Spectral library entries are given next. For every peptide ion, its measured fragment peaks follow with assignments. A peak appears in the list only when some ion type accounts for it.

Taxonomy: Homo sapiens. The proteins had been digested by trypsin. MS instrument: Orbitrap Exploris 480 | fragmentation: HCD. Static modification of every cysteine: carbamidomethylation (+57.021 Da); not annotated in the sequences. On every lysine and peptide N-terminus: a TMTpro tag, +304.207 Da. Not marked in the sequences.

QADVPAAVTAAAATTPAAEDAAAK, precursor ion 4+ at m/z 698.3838
240.134 35 int PAA
244.129 5 int TAA
305.214 6 tag ion
369.176 8 int PAAE
451.319 42 y1
484.203 13 int PAAED
522.356 48 y2
574.317 5 y9^2
593.393 26 y3
619.336 40 b3
664.431 11 y4
718.405 100 b4
779.462 8 y5
886.494 15 b6
908.500 6 y6
957.532 24 b7
1056.600 6 b8
1086.590 12 y21^2
1147.627 8 y9
Conf.: 99%

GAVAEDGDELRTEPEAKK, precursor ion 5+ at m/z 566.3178
173.092 13 int AE-CO
201.087 15 int AE
227.066 5 int ED-H2O
245.077 4 int ED
305.214 18 tag ion
316.113 4 int AED
362.236 19 b1
405.278 18 a2
433.273 100 b2
442.314 5 y2^2
451.320 25 y1
477.833 9 y3^2
504.346 16 a3
532.341 87 b3
560.681 7 y9^3
590.881 18 y5^2
603.378 39 b4
603.696 9 y10^3
661.045 21 y12^3
699.387 21 y13^3
742.401 8 y14^3
766.081 5 y15^3
Conf.: 99%

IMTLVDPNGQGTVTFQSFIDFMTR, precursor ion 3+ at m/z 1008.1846
120.081 53 imm(F)
158.093 8 y1-NH3
175.119 41 y1
183.113 6 int TV-H2O
185.092 8 int DP-CO
186.087 10 int GQ
201.123 9 int TV
212.103 20 int PN
213.087 8 int DP
229.118 6 int ID
235.108 6 int SF
259.140 7 y2-NH3
269.125 24 int PNG
276.167 10 y2
305.215 36 tag ion
390.304 13 a1
397.184 10 int PNGQ
407.208 11 y3
418.299 53 b1
549.340 25 b2
554.275 53 y4
632.374 12 b3-H2O
650.386 41 b3
669.302 18 y5
735.473 8 a4
745.460 12 b4-H2O
763.471 54 b4
782.387 11 y6
862.539 40 b5
929.455 10 y7
977.567 100 b6
1016.487 24 y8
1127.521 10 y9-NH3
1144.547 17 y9
1291.613 21 y10
1392.662 38 y11
1491.726 12 y12
1649.803 11 y14
Conf.: 99%